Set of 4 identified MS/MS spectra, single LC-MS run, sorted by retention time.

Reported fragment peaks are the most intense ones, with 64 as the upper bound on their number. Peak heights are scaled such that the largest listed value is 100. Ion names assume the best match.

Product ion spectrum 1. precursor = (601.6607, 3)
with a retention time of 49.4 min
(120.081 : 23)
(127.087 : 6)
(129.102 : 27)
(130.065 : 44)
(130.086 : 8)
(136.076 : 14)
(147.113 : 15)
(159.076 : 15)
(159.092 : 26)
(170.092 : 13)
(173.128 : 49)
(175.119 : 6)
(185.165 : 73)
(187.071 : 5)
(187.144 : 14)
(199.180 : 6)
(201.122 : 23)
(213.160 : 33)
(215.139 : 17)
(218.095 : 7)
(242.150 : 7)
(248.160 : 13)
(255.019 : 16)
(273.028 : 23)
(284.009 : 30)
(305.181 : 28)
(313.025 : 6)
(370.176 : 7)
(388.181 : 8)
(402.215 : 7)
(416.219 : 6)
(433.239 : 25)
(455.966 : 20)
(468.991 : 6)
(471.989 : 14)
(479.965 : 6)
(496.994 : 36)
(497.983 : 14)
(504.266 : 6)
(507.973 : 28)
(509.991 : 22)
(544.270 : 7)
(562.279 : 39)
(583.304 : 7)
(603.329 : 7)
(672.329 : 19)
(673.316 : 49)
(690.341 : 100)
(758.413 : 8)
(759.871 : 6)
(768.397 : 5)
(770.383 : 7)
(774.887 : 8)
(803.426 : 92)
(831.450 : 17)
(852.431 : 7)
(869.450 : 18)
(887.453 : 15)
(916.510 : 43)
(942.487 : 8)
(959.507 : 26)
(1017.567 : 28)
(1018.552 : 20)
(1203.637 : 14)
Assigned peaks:
147.113,y1 +K
248.160,y2 +T
305.181,y3 +G
433.239,y4 +Q
562.279,y5 +E
690.341,y6 +Q
803.426,y7 +L
402.215,y7++
916.510,y8 +L
1203.637,y10 +WT
887.453,b7
129.102,y1-H2O
130.086,y1-NH3
544.270,y5-H2O
672.329,y6-H2O
673.316,y6-NH3
583.304,b5-NH3
768.397,b6-H2O
869.450,b7-H2O
159.076,int. GT
187.144,int. TL-CO
215.139,int. TL
242.150,int. LQ
159.092,imm W
Best candidate: [+43.0058]-VLDTKWTLLQEQGTK (secure, 98%)
Calculated mass: 1801.9574 Da; Cleavages seen: 9 of 14; Order not shown by the fragments: V1-K5, W6-T7

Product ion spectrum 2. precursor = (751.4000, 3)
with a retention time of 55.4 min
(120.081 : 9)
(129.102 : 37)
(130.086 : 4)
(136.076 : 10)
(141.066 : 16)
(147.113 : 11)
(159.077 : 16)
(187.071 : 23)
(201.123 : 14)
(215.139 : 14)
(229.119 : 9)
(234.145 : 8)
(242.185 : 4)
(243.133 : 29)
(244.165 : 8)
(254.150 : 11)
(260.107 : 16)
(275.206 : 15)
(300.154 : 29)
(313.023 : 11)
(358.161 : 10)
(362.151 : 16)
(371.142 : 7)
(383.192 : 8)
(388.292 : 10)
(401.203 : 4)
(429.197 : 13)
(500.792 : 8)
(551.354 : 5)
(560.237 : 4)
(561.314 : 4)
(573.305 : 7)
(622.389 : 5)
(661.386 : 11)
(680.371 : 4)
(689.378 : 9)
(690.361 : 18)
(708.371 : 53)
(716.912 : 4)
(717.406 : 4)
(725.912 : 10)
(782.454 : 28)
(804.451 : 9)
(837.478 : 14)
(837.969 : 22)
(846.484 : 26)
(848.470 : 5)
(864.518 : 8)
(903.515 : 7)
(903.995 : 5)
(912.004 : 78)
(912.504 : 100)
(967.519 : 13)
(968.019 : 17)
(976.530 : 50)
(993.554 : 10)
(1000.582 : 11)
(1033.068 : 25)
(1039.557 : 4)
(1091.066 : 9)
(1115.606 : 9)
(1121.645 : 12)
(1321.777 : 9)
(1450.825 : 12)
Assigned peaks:
147.113,y1 +K
275.206,y2 +K
388.292,y3 +L
551.354,y4 +Y
622.389,y5 +A
864.518,y7 +EL
993.554,y8 +E
1121.645,y9 +K
1321.777,y11 +SL
661.386,y11++
1450.825,y12 +E
725.912,y12++
782.454,y13++ +I
846.484,y14++ +Q
912.004,y15++ +M
976.530,y16++ +E
1033.068,y17++ +L
187.071,b2 +AD
300.154,b3 +L
429.197,b4 +E
560.237,b5 +M
129.102,y1-H2O
130.086,y1-NH3
716.912,y12-H2O++
717.406,y12-NH3++
837.478,y14-H2O++
837.969,y14-NH3++
967.519,y16-H2O++
968.019,y16-NH3++
159.077,a2
401.203,a4
201.123,int. SL
215.139,int. LE-CO
229.119,int. DL
242.185,int. LK
243.133,int. LE
260.107,int. MQ
358.161,int. DLE
136.076,imm Y
912.504,y15++ isotope
Best candidate: ADLEMQIESLKEELAYLKK isolated at M+1 (probable, 90%)
Calculated mass: 2250.1817 Da; Cleavages seen: 15 of 18; Order not shown by the fragments: A1-D2, S9-L10, E13-L14

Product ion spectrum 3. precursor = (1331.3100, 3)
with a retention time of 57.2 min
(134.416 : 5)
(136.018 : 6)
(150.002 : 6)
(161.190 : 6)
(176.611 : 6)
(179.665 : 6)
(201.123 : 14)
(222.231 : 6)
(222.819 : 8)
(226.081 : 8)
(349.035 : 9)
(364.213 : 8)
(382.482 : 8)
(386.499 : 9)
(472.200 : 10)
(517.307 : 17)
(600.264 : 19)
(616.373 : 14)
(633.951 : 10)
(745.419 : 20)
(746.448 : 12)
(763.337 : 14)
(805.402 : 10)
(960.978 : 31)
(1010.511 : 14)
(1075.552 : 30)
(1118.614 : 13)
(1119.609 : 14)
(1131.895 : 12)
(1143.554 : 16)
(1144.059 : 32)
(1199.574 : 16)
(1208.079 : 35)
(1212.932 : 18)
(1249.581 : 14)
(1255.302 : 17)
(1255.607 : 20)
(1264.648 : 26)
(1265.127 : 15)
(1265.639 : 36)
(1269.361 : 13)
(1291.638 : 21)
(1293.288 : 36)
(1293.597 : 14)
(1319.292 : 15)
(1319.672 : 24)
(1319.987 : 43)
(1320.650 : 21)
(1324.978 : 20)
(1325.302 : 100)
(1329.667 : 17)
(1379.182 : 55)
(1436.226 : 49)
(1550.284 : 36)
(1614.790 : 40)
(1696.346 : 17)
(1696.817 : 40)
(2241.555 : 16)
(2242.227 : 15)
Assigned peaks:
517.307,y4
616.373,y5 +V
745.419,y6 +E
1118.614,y10
960.978,y18++
1010.511,y19++ +V
1143.554,y21++ +HE
1208.079,y22++ +E
1264.648,y23++ +I
1379.182,y25++ +TQ
1550.284,y28++ +TQI
1614.790,y29++ +E
1696.346,y30++ +Y
472.200,b4
600.264,b5 +Q
763.337,b6 +Y
364.213,y6-H2O++
1199.574,y22-NH3++
1255.607,y23-H2O++
1319.672,y24-H2O++
201.123,a2
1324.978,p-H2O+++
1325.302,p-NH3+++
1119.609,y10 isotope
1144.059,y21++ isotope
Best candidate: DIENQYETQITQIEHEVSSSGQEVQSSAKEVTQLR isolated at M+1 (probable, 90%)
Calculated mass: 3989.9090 Da; Cleavages seen: 14 of 34; Order not shown by the fragments: D1-N4, T8-I10, T11-Q12, H15-E16, S18-Q25, S26-K29, T32-R35

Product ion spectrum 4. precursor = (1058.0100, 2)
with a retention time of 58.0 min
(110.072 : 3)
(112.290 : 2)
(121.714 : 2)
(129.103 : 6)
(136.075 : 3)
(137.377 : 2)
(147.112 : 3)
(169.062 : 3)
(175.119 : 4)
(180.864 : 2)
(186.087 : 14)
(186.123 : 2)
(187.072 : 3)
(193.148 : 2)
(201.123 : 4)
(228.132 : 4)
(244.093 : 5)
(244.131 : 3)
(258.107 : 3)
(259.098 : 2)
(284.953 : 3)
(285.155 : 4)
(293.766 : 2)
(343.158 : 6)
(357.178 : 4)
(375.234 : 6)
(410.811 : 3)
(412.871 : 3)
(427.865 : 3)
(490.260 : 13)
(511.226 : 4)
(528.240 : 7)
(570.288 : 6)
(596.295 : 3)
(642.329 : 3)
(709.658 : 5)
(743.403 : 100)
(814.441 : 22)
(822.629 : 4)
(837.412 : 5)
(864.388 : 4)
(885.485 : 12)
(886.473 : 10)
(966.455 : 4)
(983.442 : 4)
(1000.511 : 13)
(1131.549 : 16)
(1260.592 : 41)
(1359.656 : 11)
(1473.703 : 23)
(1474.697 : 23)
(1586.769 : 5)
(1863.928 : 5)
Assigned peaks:
175.119,y1 +R
375.234,y3 +LS
490.260,y4 +D
743.403,y7 +PGV
814.441,y8 +A
885.485,y9 +A
1000.511,y10 +D
1131.549,y11 +M
1260.592,y12 +E
1359.656,y13 +V
1473.703,y14 +N
1586.769,y15 +I
186.087,b2 +GQ
285.155,b3 +V
528.240,b6 +GGE
169.062,b2-NH3
837.412,b9-NH3
966.455,b10-NH3
187.072,int. GE
201.123,int. LS
228.132,int. QV
244.093,int. GGE
258.107,int. DAA
343.158,int. NVE
357.178,int. EIN
1474.697,y14 isotope
Best candidate: GQVGGEINVEMDAAPGVDLSR isolated at M+1 (probable, 90%)
Calculated mass: 2113.0110 Da; Cleavages seen: 14 of 20; Order not shown by the fragments: G1-Q2, G4-E6, P15-V17, L19-S20

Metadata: The sample originates from Homo sapiens. Proteins were proteolysed with trypsin. Fragmented using HCD.